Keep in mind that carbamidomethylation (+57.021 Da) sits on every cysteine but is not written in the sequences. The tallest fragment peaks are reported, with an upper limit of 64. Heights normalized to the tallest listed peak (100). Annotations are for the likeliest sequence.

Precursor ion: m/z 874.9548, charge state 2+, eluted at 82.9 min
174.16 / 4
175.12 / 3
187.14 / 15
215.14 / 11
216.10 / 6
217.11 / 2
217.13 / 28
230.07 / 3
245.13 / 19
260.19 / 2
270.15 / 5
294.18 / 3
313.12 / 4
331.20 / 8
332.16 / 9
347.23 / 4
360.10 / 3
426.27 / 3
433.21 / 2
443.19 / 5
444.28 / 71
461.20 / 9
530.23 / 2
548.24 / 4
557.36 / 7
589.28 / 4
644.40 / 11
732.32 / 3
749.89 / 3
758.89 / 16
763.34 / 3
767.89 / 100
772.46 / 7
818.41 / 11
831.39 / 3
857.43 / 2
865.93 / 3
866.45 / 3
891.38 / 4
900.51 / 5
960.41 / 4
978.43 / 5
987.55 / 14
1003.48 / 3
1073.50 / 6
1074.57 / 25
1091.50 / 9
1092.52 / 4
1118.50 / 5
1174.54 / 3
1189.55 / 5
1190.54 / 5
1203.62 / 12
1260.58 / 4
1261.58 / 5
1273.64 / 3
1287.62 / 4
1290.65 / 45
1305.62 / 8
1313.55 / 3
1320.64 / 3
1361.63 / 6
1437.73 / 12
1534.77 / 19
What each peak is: y2 +LK = 260.19, y3 +S = 347.23, y4 +P = 444.28, y5 +L = 557.36, y6 +S = 644.40, y7 +Q = 772.46, y8 +Q = 900.51, y9 +S = 987.55, y10 +S = 1074.57, y11 +E = 1203.62, y12 +S = 1290.65, y13 +F = 1437.73, y14 +P = 1534.77, y14++ = 767.89, y15++ +T = 818.41, b2 +IT = 215.14, b12 = 1305.62, y4-H2O = 426.27, y12-NH3 = 1273.64, y14-H2O++ = 758.89, b3-H2O = 294.18, b8-H2O = 831.39, b11-H2O = 1174.54, b12-H2O = 1287.62, a2 = 187.14, p-NH3++ = 866.45, internal SQ = 216.10, internal PF-CO = 217.13, internal PF = 245.13, internal PFS = 332.16, internal TPFS = 433.21, internal PFSE = 461.20, internal PFSES = 548.24
Assignment: ITPFSESSQQSLPSLK
Confidence in the match: confident, 99%
PTMs: none
Bond coverage: 14 of 15
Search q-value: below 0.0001
Measured neutral mass: 1747.895 Da
Residues the ladder does not order: L15-K16

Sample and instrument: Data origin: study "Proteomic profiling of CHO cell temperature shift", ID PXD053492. The biological source of the sample is Cricetulus griseus. Sample conditions: strain: CHO-K1 (monoclonal antibody producing); material: cells; medium: SFM-II; treatment: 37 °C (no shift). Enzymatic digestion was performed using trypsin. The instrument in this experiment was Orbitrap Eclipse; ions were fragmented by HCD.